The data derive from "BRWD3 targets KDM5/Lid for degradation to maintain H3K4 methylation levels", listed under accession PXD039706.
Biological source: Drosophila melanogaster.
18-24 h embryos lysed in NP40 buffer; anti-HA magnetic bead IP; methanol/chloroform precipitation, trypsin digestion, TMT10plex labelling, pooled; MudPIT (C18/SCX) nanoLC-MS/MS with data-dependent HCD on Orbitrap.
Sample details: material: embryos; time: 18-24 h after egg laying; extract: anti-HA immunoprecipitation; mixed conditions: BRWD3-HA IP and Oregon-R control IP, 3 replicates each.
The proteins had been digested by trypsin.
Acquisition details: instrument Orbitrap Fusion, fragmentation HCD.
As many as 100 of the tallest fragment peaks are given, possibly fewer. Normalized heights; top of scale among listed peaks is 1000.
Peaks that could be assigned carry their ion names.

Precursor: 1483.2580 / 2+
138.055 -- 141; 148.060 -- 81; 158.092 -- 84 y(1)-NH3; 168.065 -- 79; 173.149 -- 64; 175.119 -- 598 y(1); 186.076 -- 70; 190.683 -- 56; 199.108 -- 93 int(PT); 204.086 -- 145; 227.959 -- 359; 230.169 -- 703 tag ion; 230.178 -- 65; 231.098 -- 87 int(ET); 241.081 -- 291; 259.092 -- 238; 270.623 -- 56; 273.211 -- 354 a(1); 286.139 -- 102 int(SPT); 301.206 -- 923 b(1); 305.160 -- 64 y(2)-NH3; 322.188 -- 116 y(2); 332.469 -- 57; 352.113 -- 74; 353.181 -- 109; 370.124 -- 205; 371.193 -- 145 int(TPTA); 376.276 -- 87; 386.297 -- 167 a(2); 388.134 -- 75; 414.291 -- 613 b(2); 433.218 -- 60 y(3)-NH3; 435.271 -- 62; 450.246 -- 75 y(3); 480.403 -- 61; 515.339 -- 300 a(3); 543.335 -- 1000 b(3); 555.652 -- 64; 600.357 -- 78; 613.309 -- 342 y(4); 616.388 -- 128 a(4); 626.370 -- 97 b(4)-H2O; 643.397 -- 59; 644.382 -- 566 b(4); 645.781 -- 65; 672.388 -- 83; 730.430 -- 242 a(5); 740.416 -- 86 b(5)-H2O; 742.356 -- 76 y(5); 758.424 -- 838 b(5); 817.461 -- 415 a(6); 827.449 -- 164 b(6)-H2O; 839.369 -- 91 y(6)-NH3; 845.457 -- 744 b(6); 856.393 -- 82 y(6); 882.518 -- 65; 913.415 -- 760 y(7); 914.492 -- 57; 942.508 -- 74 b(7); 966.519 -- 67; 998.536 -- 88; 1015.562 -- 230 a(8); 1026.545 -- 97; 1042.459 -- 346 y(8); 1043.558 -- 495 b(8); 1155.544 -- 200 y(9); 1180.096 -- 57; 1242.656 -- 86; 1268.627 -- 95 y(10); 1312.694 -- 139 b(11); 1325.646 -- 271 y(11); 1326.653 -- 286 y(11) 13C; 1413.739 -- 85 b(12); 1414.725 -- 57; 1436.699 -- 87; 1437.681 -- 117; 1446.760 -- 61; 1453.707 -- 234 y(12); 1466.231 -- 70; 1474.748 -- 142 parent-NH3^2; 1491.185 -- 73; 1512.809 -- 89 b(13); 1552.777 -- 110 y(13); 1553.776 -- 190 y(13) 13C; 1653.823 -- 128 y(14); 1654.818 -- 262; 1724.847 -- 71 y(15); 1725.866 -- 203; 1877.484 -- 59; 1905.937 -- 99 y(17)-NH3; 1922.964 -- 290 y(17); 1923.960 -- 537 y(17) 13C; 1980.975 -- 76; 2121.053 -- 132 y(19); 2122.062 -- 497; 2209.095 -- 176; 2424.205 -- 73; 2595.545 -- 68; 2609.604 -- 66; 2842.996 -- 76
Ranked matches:
  (tmt)-ALETNSPTPTATVQGLIEGNEYQFR 0.99
Modified residues: a TMT 6/10/11-plex tag on the N-terminus | Intensity explained: 73% | Bonds covered: 23 of 24 | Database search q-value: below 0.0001 | Neutral mass: 2964.501 Da